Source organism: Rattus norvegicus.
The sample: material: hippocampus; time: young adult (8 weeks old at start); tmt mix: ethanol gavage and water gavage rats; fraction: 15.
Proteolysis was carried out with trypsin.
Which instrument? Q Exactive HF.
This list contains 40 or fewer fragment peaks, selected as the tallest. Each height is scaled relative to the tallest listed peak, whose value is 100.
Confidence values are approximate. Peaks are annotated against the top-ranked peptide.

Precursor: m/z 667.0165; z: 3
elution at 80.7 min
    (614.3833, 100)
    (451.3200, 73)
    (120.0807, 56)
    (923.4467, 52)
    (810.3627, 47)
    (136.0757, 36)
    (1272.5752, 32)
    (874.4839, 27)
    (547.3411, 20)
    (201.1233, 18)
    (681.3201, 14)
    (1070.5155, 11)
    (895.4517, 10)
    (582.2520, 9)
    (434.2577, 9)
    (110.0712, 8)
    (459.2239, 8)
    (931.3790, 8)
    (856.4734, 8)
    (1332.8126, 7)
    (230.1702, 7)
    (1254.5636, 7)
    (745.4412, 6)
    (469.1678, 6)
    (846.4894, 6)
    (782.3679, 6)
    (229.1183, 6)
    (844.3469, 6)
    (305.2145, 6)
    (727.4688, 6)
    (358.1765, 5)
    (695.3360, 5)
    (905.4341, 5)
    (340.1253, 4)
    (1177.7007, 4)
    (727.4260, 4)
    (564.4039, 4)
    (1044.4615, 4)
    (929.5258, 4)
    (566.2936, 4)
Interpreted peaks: imm. H = 110.0712; imm. F = 120.0807; imm. Y = 136.0757; a2 = 201.1233; b2 = 229.1183; intact tag = 305.2145; int SHD = 340.1253; y1 = 451.3200; int SHDE = 469.1678; b5 = 566.2936; y2 = 614.3833; b6 = 681.3201; y3 = 727.4688; a7 = 782.3679; b7 = 810.3627; a8 = 895.4517; b8-H2O = 905.4341; b8 = 923.4467; y5 = 929.5258; b9 = 1070.5155; b11-H2O = 1254.5636; b11 = 1272.5752
Call: DLISHDELFSDIYK[TMTpro]
Confidence in the match: 99%
Elemental formula: C85[13C]7H140N18[15N]2O29 | Error: +0.3 ppm | Matched intensity: 78% | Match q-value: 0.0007 | Measured neutral mass: 1998.028 Da | Residues whose order the peaks leave open: D1-L2, I3-H5, S10-D11